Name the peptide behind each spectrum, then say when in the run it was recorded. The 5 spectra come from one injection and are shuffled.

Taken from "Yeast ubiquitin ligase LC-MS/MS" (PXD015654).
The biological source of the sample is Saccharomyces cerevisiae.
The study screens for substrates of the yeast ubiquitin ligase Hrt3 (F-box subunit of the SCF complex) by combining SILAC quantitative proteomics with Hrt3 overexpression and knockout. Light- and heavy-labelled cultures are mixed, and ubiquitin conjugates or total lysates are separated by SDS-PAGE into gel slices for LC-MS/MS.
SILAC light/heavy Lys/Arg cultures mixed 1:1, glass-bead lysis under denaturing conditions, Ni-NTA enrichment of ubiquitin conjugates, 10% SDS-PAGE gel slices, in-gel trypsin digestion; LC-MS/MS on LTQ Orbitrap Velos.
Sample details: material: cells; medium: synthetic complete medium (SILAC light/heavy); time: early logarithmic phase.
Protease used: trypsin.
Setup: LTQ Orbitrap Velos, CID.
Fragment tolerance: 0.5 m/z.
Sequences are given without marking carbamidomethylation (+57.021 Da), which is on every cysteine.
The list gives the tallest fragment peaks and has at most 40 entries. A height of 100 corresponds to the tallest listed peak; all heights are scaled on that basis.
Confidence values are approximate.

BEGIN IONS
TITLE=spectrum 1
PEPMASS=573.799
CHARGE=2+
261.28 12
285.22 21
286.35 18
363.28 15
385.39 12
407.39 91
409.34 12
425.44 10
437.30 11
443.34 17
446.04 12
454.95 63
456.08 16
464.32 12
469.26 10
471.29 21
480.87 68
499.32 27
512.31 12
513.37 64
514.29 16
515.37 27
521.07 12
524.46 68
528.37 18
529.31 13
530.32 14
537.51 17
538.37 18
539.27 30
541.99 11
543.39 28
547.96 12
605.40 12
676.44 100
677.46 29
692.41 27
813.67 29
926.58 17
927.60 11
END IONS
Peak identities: y5 (676.44), y6 2+ (407.39), y7 2+ (480.87), y8 2+ (524.46), y4 (513.37), y5 13C (677.46), b4 (471.29), a4 (443.34), y4 13C (514.29), y3 (385.39)
First choice: VSFHYQVTR(+10.01)
How sure: high
Eluted at 32.6 min

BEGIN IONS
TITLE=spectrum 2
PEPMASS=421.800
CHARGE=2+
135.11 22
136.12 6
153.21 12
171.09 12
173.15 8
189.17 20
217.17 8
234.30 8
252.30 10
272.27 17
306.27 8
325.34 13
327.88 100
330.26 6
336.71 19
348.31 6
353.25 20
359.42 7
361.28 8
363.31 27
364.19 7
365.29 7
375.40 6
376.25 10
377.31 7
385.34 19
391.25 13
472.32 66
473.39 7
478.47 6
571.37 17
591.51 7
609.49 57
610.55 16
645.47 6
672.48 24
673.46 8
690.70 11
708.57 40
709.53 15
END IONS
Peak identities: y5 (609.49), y6 (708.57), b6-H2O (672.48), y1-H2O (135.11), y5 13C (610.55), y6 13C (709.53), y1 (153.21), y2 (252.30), b6-H2O 13C (673.46), b2-NH3 (217.17), b5 (591.51)
First choice: K(+6.02)VMLLVK(+6.02)
How sure: high
Eluted at 34.9 min

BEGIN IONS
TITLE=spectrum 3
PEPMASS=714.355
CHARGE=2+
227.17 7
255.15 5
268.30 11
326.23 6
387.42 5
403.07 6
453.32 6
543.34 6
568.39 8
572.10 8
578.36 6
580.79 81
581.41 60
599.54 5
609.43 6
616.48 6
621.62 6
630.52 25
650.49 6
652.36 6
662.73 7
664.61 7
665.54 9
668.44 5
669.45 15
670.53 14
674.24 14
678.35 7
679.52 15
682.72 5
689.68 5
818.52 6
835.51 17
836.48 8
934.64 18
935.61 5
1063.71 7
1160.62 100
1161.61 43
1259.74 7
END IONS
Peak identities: y10 (1160.62), y10 2+ (580.79), y10 13C (1161.61), y11 2+ (630.52), y8 (934.64), y7 (835.51), b3 (268.30), y7 13C (836.48), y11 (1259.74), y9 (1063.71), y5 (578.36), y7-NH3 (818.52), y8 13C (935.61)
First choice: APVPEVQEQESSK
How sure: high
Eluted at 24.2 min

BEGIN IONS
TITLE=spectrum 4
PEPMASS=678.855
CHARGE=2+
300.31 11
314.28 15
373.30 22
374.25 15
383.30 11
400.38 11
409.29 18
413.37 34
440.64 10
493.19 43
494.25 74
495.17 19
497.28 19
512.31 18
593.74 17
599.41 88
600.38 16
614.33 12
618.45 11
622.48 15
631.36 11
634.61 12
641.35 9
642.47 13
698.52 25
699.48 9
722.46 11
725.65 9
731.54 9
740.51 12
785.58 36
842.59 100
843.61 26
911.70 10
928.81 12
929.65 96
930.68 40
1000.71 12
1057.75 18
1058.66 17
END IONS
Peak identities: y8 (842.59), y9 (929.65), y5 (599.41), y9 13C (930.68), y7 (785.58), y3 (413.37), y8 13C (843.61), y6 (698.52), b6-H2O (497.28), y11 (1057.75), y4 (512.31), y5 13C (600.38), y13 2+ (622.48), y2 (314.28), b9-H2O (740.51), y10 (1000.71), b3 (300.31), a5 (400.38), b8-H2O (641.35), y6 13C (699.48)
First choice: LGEGASGSVSVVER(+10.01)
How sure: high
Eluted at 29.0 min

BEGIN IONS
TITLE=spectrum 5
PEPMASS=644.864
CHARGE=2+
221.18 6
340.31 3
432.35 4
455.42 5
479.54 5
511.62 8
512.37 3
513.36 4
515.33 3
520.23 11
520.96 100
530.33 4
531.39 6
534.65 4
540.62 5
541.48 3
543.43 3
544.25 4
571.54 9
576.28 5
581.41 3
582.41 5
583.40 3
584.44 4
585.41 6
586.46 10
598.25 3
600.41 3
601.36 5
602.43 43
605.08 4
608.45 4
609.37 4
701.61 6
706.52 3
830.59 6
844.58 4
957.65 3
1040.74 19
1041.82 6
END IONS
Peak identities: y9 2+ (520.96), y9 (1040.74), y5 (586.46), y10 2+ (571.54), y7 (830.59), y6 (701.61), y9 13C (1041.82), a2 (221.18)
First choice: FTPLEDGELK(+6.02)K(+6.02)
How sure: high
Eluted at 33.8 min